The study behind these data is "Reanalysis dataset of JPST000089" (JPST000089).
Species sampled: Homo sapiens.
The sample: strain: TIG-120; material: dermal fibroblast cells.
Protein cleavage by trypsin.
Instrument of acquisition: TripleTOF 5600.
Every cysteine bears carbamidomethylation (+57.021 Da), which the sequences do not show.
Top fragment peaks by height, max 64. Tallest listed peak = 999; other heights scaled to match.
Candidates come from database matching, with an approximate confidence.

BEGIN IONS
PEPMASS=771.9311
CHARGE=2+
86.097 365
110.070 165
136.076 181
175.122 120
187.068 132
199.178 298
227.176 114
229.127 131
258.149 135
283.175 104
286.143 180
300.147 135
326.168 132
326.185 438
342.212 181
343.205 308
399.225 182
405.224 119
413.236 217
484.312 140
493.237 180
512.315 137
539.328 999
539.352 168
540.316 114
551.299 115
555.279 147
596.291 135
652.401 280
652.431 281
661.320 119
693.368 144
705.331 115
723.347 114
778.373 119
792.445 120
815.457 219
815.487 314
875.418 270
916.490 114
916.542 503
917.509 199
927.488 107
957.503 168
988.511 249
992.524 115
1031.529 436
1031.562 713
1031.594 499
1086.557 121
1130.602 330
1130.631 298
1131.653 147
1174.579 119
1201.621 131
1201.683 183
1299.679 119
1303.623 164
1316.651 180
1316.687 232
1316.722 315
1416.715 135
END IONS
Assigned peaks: 175.12: y1, 343.21: y3, 539.33: y5, 652.40: y6, 815.49: y7, 916.54: y8, 1031.56: y9, 1130.63: y10, 1201.68: y11, 1316.69: y12, 227.18: b2, 413.24: b4, 512.32: b5, 229.13: y2-17, 326.19: y3-17, 1299.68: y12-17, 199.18: a2, 286.14: int(DAV), 399.23: int(LDAV), 86.10: Imm-L/I, 136.08: Imm-Y
Likeliest peptide: LLDAVDTYIPVPAR
Probability correct: 0.99
Monoisotopic mass: 1541.8453 Da; Precursor mass error: +1.5 ppm; Matched intensity: 47%; Bonds covered: 10 of 13; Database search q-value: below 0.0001; Organism: Homo sapiens; Residues the ladder does not order: P10-V11, P12-A13